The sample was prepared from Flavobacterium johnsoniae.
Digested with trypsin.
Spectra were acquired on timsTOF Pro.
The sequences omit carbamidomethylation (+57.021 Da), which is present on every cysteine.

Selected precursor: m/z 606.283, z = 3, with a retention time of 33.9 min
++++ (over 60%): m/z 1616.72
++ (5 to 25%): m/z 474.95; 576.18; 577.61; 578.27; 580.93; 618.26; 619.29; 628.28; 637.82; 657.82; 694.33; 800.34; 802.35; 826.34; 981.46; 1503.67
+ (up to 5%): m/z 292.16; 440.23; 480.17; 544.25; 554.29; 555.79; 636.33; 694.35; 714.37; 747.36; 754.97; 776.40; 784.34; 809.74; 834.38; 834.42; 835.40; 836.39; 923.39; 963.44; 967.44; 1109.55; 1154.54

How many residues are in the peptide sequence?
A total of 15 residues.

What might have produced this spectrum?
SINDDYKFSQGVQCR
Confidence: 0.99

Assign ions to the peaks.
m/z 1616.72: y13+
m/z 619.29: y5+
m/z 694.33: y11++
m/z 800.34: y13-NH3++
m/z 981.46: y8+
m/z 628.28: b11++
m/z 1109.55: y9+
m/z 836.39: b7+
m/z 747.36: y6+
m/z 292.16: internal YK
m/z 834.38: y7+
m/z 963.44: y8-H2O+

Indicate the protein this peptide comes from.
T9SS C-terminal target domain-containing protein (SAMN05444388_108162, A0A1M6PPE8), residues 237 to 251.

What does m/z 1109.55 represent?
What appears at m/z 1109.55 is y9+, namely the last 9 residues (KFSQGVQCR), charge 1+.

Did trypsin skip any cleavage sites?
Count: 1. Location: after K7.

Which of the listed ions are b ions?
b7 and b11.